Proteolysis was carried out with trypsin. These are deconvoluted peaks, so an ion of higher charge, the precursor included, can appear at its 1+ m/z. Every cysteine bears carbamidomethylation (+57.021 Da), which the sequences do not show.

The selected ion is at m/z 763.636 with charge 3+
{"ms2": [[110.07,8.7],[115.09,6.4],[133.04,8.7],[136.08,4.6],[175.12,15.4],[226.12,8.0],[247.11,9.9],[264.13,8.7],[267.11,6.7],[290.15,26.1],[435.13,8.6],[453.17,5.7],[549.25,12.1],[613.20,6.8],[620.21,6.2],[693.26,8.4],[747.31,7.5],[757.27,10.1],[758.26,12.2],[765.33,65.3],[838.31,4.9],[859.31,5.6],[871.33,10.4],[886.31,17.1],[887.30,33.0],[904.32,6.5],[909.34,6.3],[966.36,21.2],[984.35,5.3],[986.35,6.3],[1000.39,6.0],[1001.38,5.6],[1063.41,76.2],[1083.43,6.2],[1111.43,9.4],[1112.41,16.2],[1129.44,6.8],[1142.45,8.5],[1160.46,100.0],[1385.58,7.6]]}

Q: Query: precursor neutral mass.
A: The value is 2287.886 Da, the product of (m/z − 1.00728) and 3.

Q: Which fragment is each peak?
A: y_10 = 1160.46, y_9 = 1063.41, b_7-NH3 = 887.30, y_2 = 290.15, y_8 = 966.36, b_7-H2O = 886.31, b_9-NH3 = 1112.41, y_1 = 175.12, b_6-NH3 = 758.26, b_6-H2O = 757.27, b_9-H2O = 1111.43, H immonium = 110.07, C(cam) immonium = 133.04, a_2 = 264.13, b_3-NH3 = 435.13, y_10-H2O = 1142.45, y_5 = 693.26, internal PQ = 226.12, y_12 = 1385.58, b_9 = 1129.44, internal EH = 267.11, b_7 = 904.32, y_7 = 909.34, b_5-H2O = 620.21, b_17^2 = 1000.39, internal GEHE = 453.17, b_8 = 1001.38, b_8-NH3 = 984.35, Y immonium = 136.08

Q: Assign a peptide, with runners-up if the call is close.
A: QYCGEHEPQPPGSECQDDR
Est. probability: 99%

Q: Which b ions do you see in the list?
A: b7, b8, b9 and b17.

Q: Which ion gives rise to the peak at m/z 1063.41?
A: The m/z 1063.41 peak is y_9, meaning the last 9 residues (PGSECQDDR), charge 1+.

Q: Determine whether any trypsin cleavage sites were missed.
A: Zero missed sites.

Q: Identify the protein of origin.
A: tRNA:m(4)X modification enzyme TRM13 (LOC118271132, A0A9R0ELH4, Spodoptera frugiperda), residues 52 to 70 (not unique: other genes encoding it, 1).